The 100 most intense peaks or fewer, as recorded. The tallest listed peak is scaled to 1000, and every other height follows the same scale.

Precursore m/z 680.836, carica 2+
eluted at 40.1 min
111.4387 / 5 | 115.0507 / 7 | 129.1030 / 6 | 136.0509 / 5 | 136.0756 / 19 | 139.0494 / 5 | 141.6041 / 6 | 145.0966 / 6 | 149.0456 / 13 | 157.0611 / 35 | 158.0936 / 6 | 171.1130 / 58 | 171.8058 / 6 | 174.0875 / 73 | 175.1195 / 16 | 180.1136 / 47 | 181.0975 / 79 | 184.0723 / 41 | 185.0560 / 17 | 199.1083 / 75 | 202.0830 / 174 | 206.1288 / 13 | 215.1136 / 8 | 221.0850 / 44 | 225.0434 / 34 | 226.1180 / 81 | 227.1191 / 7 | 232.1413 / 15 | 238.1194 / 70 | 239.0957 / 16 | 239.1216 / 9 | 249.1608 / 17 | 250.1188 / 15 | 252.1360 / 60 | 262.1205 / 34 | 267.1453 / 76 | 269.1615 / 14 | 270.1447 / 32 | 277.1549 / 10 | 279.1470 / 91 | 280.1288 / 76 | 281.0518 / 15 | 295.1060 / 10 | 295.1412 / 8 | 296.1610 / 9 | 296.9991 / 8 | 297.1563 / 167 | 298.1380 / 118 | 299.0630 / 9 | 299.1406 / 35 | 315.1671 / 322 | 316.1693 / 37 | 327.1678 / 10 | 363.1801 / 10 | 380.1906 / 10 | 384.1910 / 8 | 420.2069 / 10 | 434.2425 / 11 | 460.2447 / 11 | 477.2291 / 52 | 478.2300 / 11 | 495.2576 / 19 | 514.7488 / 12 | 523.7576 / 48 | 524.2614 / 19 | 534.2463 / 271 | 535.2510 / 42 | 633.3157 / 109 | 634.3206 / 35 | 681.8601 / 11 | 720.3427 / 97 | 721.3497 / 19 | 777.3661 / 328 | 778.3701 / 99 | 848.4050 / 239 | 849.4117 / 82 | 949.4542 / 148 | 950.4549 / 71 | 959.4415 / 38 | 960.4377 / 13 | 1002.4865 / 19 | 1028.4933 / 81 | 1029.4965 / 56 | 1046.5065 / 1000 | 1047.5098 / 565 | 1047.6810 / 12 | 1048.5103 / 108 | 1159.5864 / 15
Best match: NSLPTAGSVGGGMGR
Certainty: 0.99
Mods: none; Elemental formula: C54H93N19O20S; Share of listed intensity explained: 84%; Bond coverage: 13 of 14; From protein: Protein Smaug homolog 1 (SAMD4A, Q9UPU9); Protein's organism: Homo sapiens; Order not shown by the fragments: N1-S2
Fragment assignments: 115.05 int GG | 158.09 y1-NH3 | 171.11 int PT-CO | 174.09 a2 | 175.12 y1 | 181.10 int PT-H2O | 184.07 b2-H2O | 185.06 b2-NH3 | 199.11 int PT | 202.08 b2 | 215.11 y2-NH3 | 232.14 y2 | 252.14 int PTA-H2O | 270.14 int PTA | 297.16 b3-H2O | 298.14 b3-NH3 | 299.14 b3-NH3 M+1 | 315.17 b3 | 316.17 b3 M+1 | 327.17 int PTAG | 363.18 y3 | 420.21 y4 | 477.23 y5 | 478.23 y5 M+1 | 495.26 b5-H2O | 514.75 y12-H2O 2+ | 523.76 y12 2+ | 524.26 y12 2+ M+1 | 534.25 y6 | 535.25 y6 M+1 | 633.32 y7 | 634.32 y7 M+1 | 720.34 y8 | 721.35 y8 M+1 | 777.37 y9 | 778.37 y9 M+1 | 848.41 y10 | 849.41 y10 M+1 | 949.45 y11 | 950.45 y11 M+1 | 1028.49 y12-H2O | 1029.50 y12-H2O M+1 | 1046.51 y12 | 1047.51 y12 M+1 | 1048.51 y12 M+2 | 1159.59 y13

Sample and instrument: Sampled organism(s): Homo sapiens. Fragmentation | HCD.